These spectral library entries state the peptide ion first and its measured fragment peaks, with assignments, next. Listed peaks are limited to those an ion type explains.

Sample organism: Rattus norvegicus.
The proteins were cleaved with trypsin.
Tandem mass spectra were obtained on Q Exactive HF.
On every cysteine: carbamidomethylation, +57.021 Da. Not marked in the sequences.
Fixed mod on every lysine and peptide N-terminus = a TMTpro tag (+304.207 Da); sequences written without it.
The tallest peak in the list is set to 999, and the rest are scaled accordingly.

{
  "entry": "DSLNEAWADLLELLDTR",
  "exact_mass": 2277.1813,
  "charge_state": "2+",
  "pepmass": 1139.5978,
  "peakList": {"175.119": [108, "y1"],"276.167": [999, "y2"],"420.242": [283, "b1"],"507.274": [113, "b2"],"617.363": [163, "y5"],"620.359": [123, "b3"],"734.401": [125, "b4"],"746.405": [89, "y6"],"859.489": [76, "y7"],"863.443": [285, "b5"],"934.481": [358, "b6"],"972.573": [557, "y8"],"1087.601": [125, "y9"],"1158.637": [214, "y10"],"1306.625": [355, "b9"],"1344.718": [276, "y11"],"1415.754": [308, "y12"],"1544.795": [107, "y13"],"1658.840": [182, "y14"],"1661.836": [108, "b12"],"1858.958": [359, "y16"]}
}
Match probability: 0.99